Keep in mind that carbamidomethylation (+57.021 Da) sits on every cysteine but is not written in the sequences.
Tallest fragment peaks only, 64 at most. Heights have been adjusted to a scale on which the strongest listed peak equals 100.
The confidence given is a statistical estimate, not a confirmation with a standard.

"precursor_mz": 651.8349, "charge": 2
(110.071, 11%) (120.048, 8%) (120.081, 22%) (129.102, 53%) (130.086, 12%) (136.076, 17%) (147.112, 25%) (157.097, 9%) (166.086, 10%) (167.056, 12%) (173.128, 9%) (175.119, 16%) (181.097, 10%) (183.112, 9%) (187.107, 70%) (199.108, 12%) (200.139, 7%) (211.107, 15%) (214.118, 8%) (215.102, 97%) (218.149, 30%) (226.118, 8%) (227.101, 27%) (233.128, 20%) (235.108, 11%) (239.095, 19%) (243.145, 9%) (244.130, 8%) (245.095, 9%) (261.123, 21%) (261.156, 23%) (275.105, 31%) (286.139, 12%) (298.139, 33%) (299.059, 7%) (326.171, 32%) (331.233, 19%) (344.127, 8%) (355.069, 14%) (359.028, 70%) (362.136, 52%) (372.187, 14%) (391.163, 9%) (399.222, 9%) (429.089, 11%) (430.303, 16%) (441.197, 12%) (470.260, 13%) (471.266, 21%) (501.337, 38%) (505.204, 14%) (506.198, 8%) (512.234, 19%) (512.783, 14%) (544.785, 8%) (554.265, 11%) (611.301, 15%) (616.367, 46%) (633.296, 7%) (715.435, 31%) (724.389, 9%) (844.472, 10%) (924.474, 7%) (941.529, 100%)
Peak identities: 147.11 y1, 218.15 y2, 331.23 y3, 430.30 y4, 501.34 y5, 616.37 y6, 715.44 y7, 844.47 y8, 941.53 y9, 471.27 y9²⁺, 544.79 y10²⁺, 215.10 b2, 362.14 b3, 129.10 y1-H2O, 130.09 y1-NH3, 200.14 y2-H2O, 512.78 y10-CH4SO²⁺, 298.14 b3-CH4SO, 344.13 b3-H2O, 187.11 a2, 199.11 internal-PE-CO, 227.10 internal-PE, 245.10 internal-M[+15.9949]P, 286.14 internal-VN[+0.9840]A, 326.17 internal-PEV, 399.22 internal-N[+0.9840]AVL, 441.20 internal-PEVN[+0.9840], 512.23 internal-PEVN[+0.9840]A, 611.30 internal-PEVN[+0.9840]AV
Possible identities:
* DVM[+15.9949]PEVN[+0.9840]AVLAK (99%)
Modifications: oxidation on M3 and deamidation on N7
Molecular formula: C56H95N13O20S
Precursor mass error: +1.2 ppm
Backbone bonds with an ion: 10 of 11
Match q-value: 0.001
Neutral mass: 1301.655 Da

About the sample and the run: The protease here was trypsin. Acquisition details: instrument Q Exactive, fragmentation HCD.